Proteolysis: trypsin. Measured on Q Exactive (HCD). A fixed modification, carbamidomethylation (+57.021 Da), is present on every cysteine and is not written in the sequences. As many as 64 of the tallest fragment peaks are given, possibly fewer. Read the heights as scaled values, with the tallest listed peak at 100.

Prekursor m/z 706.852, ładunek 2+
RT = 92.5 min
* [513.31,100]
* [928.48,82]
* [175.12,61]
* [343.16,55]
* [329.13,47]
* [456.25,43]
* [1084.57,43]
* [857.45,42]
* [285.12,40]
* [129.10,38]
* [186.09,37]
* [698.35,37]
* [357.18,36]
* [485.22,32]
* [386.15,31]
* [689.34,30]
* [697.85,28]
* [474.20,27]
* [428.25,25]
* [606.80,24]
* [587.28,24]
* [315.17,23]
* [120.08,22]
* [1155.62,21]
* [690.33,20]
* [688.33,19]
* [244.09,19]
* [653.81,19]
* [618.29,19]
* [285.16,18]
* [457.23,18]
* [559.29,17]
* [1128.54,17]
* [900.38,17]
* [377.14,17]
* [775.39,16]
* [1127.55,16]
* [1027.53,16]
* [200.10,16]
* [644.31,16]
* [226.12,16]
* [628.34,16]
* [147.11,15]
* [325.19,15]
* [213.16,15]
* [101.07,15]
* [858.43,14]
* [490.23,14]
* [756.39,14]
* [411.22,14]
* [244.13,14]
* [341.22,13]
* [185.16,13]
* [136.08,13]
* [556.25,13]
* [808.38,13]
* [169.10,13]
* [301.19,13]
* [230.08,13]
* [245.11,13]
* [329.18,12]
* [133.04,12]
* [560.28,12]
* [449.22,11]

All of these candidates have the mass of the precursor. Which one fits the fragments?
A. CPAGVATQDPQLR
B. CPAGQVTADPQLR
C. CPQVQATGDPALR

Answer: A

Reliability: 0.99
Assignments: 175.12 [y1 +R] | 513.31 [y4 +PQL] | 628.34 [y5 +D] | 756.39 [y6 +Q] | 857.45 [y7 +T] | 928.48 [y8 +A] | 1084.57 [y10 +GV] | 1155.62 [y11 +A] | 329.13 [b3 +CPA] | 386.15 [b4 +G] | 485.22 [b5 +V] | 556.25 [b6 +A] | 900.38 [b9 +TQD] | 133.04 [a1] | 697.85 [precursor-H2O++] | 698.35 [precursor-NH3++] | 226.12 [internal-PAG] | 325.19 [internal-PAGV] | 329.18 [internal-GVAT] | 101.07 [immonium Q]